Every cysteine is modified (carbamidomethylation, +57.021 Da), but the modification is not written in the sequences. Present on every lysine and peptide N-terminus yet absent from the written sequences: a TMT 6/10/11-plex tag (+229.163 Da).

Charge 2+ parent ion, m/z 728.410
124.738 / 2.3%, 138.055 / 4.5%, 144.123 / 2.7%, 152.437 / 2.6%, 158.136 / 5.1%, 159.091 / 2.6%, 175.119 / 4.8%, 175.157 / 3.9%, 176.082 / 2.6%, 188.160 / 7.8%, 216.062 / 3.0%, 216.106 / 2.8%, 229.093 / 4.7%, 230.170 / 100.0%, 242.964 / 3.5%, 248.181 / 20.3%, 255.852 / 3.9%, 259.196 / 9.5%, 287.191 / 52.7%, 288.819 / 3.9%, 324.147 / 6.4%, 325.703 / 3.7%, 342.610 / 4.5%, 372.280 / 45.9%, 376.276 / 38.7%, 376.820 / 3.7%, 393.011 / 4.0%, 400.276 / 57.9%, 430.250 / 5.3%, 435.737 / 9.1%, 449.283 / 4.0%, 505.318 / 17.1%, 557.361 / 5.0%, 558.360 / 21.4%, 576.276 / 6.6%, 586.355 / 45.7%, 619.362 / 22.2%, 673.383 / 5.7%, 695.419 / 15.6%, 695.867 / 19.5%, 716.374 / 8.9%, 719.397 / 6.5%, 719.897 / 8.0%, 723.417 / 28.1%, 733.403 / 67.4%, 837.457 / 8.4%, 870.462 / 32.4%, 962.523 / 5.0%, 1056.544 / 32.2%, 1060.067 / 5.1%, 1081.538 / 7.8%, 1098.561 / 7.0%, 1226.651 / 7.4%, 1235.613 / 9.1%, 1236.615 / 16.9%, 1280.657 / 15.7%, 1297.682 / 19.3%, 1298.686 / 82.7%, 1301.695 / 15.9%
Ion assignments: 376.276 is y(1) +K, 505.318 is y(2) +E, 619.362 is y(3) +N, 733.403 is y(4) +N, 870.462 is y(5) +H, 435.737 is y(5) 2+, 1056.544 is y(6) +W, 287.191 is b(1) +G, 400.276 is b(2) +I, 586.355 is b(3) +W, 723.417 is b(4) +H, 837.457 is b(5) +N, 716.374 is y(4)-NH3, 259.196 is a(1), 372.280 is a(2), 558.360 is a(3), 695.419 is a(4), 719.397 is precursor-H2O 2+, 719.897 is precursor-NH3 2+, 229.093 is NN internal, 324.147 is WH internal, 159.091 is immonium W, 230.170 is whole tag
Best candidate: GIWHNNEK [very strong]
Modified residues: only the fixed ones; Monoisotopic mass: 1454.8036 Da; Bonds covered: 7 of 7; Source protein: Creatine kinase U-type, mitochondrial (CKMT1A, P12532); Position in protein: 249-256; Stretches of unproven order: none

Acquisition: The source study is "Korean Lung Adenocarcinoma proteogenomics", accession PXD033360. The origin of the sample is Homo sapiens. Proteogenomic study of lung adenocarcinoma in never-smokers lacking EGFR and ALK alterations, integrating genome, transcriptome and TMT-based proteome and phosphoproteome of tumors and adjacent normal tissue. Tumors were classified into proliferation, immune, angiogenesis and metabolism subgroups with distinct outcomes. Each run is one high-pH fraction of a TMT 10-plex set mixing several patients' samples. The sample: material: lung tissue; clinical group: never-smoker lung adenocarcinoma without EGFR or ALK alteration; extract: tryptic peptides, high-pH reversed-phase fraction, global proteome; fraction: 8. Enzyme used for proteolysis: trypsin. The mass spectrometer used was Q Exactive, with HCD as the fragmentation method.